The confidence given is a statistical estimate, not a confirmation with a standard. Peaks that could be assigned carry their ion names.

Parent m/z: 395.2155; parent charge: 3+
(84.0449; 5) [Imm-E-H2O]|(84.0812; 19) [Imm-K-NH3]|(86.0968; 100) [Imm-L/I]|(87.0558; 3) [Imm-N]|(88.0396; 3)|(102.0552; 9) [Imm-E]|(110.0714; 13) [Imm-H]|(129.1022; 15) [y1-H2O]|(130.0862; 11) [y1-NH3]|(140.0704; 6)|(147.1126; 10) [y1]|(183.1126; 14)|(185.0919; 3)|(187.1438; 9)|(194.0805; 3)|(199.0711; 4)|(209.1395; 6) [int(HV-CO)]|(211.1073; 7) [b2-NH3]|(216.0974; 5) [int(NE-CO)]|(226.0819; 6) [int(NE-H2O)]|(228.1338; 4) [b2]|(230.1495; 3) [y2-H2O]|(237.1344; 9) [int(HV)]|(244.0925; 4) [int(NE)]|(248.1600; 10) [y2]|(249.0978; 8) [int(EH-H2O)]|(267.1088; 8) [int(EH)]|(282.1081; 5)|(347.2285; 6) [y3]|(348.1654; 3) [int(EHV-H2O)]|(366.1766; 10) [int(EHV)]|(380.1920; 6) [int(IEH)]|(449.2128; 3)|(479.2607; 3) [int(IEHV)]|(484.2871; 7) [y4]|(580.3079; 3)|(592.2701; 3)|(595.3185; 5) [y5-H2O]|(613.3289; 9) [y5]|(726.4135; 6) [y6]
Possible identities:
  LNETIEHVTK - 0.99
Modified residues: none
Precursor mass error: +0.2 ppm
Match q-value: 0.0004
Protein's organism: Priestia megaterium
Precursor neutral mass: 1182.625 Da

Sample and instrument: Sample from Priestia megaterium NBRC 15308 = ATCC 14581. Conditions of this sample: strain: NBRC 15308 (ATCC 14581). Digestion: trypsin. Acquisition instrument: Q Exactive.